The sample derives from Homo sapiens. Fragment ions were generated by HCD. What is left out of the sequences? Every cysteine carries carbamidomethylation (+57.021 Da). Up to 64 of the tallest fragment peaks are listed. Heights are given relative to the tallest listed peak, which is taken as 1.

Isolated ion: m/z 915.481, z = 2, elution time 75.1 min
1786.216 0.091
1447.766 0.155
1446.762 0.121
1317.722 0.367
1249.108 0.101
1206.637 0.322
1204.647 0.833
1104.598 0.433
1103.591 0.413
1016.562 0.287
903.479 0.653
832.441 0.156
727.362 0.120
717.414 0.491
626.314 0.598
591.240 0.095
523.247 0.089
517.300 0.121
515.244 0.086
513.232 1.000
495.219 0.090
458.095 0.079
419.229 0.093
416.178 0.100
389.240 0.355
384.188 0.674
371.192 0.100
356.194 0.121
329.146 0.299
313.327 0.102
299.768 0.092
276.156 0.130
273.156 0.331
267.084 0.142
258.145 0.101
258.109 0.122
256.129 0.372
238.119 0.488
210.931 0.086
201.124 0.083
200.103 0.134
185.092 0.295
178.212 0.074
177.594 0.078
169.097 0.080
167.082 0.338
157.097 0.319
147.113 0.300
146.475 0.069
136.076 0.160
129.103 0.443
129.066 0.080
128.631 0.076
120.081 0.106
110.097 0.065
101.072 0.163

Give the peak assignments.
ion	m/z
y1 +K	147.113
y2 +E	276.156
y3 +L	389.240
y4 +Q	517.300
y6 +SL	717.414
y7 +D	832.441
y8 +A	903.479
y9 +L	1016.562
y10 +S	1103.591
y11 +T	1204.647
y12 +I	1317.722
y13 +E	1446.762
b2 +PS	185.092
b3 +A	256.129
b4 +Q	384.188
b5 +E	513.232
b6 +I	626.314
b7 +T	727.362
y1-H2O	129.103
y2-H2O	258.145
b2-H2O	167.082
b3-H2O	238.119
b5-H2O	495.219
a2	157.097
a4	356.194
int(AQ)	200.103
int(SL)	201.124
int(QE)	258.109
int(AQE)	329.146
int(QEI)	371.192
int(SAQE)	416.178
immonium Q	101.072
y10 isotope	1104.598
y13 isotope	1447.766

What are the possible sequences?
1) PSAQEITSLADSLQLEK: firm

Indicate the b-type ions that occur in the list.
b2, b3, b4, b5, b6 and b7.

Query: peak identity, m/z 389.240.
At m/z 389.240 the ion is y3, which denotes the last 3 residues (LEK), charge 1+.

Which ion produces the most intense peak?
The ion b5 accounts for m/z 513.232: the first 5 residues (PSAQE), charge 1+.